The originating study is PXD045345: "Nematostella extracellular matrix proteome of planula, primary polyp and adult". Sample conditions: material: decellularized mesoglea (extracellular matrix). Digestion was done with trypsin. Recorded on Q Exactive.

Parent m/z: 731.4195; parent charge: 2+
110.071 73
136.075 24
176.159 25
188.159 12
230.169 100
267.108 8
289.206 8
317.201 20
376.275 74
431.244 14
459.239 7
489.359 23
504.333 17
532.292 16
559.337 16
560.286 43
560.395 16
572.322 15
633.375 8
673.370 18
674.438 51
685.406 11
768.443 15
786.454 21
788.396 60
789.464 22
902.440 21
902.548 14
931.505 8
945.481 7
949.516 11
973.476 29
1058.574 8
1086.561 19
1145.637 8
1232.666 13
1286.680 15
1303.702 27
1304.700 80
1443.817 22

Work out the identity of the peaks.
376.275: y1; 489.359: y2; 560.395: y3; 674.438: y4; 789.464: y5; 902.548: y6; 1145.637: y8; 317.201: b1; 431.244: b2; 560.286: b3; 673.370: b4; 788.396: b5; 902.440: b6; 973.476: b7; 1086.561: b8; 289.206: a1; 532.292: a3; 945.481: a7; 230.169: cleaved tag

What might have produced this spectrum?
(+229.16)-SNEIDNALK(+229.16)
Estimated confidence: almost certain, 99%

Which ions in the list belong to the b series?
b1, b2, b3, b4, b5, b6, b7 and b8.

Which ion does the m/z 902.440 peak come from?
m/z 902.440, ion b6, the first 6 residues (SNEIDN), charge 1+.

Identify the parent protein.
Actin-related protein 2/3 complex subunit 5 (NEMVEDRAFT_v1g182709, A7RWB9), residues 87 to 95.